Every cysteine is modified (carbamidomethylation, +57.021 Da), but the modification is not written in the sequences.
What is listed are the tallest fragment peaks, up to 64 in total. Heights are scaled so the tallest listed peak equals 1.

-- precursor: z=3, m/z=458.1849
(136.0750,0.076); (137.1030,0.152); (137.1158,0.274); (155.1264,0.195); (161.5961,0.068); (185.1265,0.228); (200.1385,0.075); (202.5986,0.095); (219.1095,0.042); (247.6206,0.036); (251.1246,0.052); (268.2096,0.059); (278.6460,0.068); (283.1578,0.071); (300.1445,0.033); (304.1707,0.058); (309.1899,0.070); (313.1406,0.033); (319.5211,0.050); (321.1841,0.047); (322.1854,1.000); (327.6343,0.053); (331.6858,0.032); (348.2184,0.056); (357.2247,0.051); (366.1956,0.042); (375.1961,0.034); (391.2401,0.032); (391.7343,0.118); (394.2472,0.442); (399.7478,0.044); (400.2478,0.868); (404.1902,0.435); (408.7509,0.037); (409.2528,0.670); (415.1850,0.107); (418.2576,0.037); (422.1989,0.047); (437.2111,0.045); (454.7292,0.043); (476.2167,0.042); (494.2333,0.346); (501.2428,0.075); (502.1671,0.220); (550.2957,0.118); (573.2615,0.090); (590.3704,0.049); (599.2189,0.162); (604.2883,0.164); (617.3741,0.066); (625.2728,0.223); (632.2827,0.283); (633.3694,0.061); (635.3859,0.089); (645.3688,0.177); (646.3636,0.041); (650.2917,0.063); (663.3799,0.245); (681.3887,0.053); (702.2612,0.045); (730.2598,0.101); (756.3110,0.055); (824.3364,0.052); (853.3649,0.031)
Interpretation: EGS(+79.97)R(+10.01)PMMGDHR(+10.01) [99%]
Mods: phosphorylation on S3, a heavy SILAC label on R4 and a heavy SILAC label on R11
Calculated mass: 1371.5328 Da
Mass error: +0.1 ppm
Bond coverage: 7 of 10
From protein: Scaffold attachment factor B2 (SAFB2, Q14151)
Position in protein: 785-795
Measured neutral mass: 1371.533 Da
Order not fixed by the main ion series: E1-R4
Ions assigned: 185.1265 -> y1, 322.1854 -> y2, 161.5961 -> y2^2, 437.2111 -> y3, 219.1095 -> y3^2, 494.2333 -> y4, 247.6206 -> y4^2, 625.2728 -> y5, 313.1406 -> y5^2, 756.3110 -> y6, 853.3649 -> y7, 304.1707 -> y2-H2O, 476.2167 -> y4-H2O, 573.2615 -> y10-H3PO4^2, 422.1989 -> b4-H3PO4, 502.1671 -> b4-H2O, 599.2189 -> b5-H2O, 650.2917 -> b6-H3PO4, 730.2598 -> b6-H2O

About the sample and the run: Derived from Homo sapiens. Source instrument: Orbitrap Fusion.